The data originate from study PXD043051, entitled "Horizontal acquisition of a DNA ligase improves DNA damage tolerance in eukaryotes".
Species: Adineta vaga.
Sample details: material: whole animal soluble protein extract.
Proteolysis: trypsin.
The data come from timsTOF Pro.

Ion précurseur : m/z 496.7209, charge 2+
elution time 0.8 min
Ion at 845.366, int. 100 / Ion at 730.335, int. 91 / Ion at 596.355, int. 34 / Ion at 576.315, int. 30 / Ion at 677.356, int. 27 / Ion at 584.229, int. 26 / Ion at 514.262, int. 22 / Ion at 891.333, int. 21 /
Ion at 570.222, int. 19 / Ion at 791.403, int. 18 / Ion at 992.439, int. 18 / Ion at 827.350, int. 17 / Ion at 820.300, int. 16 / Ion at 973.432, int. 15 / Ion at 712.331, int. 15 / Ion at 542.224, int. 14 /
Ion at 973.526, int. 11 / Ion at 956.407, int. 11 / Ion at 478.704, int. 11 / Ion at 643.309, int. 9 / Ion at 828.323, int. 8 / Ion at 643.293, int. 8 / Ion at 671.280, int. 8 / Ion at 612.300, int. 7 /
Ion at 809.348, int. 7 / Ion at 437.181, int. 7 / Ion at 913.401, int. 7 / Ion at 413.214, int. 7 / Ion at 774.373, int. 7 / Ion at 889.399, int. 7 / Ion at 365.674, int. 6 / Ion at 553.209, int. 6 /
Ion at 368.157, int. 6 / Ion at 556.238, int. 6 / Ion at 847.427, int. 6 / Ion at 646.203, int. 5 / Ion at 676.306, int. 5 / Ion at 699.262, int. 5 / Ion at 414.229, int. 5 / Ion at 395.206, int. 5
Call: FDSETHEK
Confidence: 99%
Modified residues: none | Formula: C42H61N11O17 | Monoisotopic mass: 991.4247 Da | Mass error: +2.6 ppm | Bond coverage: 5 of 7 | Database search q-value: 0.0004 | Precursor neutral mass: 991.427 Da | Stretches of unproven order: H6-K8
Labelled peaks:
365.674  y6^2
368.157  internal ETH
395.206  y3-H2O
413.214  y3
514.262  y4
643.309  y5
712.331  y6-H2O
730.335  y6
827.350  y7-H2O
828.323  b7-H2O
845.366  y7
992.439  precursor